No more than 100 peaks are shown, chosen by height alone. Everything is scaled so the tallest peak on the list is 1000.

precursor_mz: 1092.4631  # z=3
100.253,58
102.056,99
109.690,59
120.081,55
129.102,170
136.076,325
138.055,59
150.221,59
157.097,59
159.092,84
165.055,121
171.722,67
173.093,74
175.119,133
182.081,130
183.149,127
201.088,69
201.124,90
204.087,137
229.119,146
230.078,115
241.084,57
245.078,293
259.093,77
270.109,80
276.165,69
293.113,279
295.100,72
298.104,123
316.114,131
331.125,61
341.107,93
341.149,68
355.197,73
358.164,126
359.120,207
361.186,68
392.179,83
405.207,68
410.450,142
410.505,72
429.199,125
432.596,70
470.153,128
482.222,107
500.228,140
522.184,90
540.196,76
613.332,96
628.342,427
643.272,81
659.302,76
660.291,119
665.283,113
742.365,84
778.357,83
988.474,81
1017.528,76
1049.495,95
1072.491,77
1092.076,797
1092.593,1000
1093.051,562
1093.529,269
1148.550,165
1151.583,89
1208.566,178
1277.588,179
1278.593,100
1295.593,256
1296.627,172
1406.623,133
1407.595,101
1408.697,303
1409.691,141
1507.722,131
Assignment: EDLAALEKDYEEVGVDSVEGEAEEEGGDEY (probable, 90%)
Chemical formula: C137H203N31O62
Monoisotopic mass: 3274.3685 Da
Intensity explained: 26%
Source protein: Tubulin alpha chain (DPMN_067862, A0A9D3YY32)
Residues: 423-452
Order taken from the database: E1-D2, A5-E7, K8-Y10, V13-E25, G26-E29
Assigned peaks:
a1 102.06
imm. Y 136.08
y1 182.08
int GGD 230.08
b2 245.08
y2-H2O 293.11
int EGE-H2O 298.10
int EGE 316.11
b3 358.16
int EGGD 359.12
b4 429.20
b5-H2O 482.22
y5-H2O 522.18
y5 540.20
b7 742.37
b10 1148.55
b11 1277.59
b11 isotope 1278.59
b12 1406.62

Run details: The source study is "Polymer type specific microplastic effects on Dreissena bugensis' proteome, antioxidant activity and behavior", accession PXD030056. Sample: Dreissena rostriformis bugensis. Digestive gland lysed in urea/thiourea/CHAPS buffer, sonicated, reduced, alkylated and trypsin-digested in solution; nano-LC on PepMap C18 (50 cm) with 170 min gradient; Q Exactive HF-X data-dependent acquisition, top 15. Sample conditions: material: digestive gland. Protein digestion was performed with trypsin. The spectra were recorded on Q Exactive HF-X.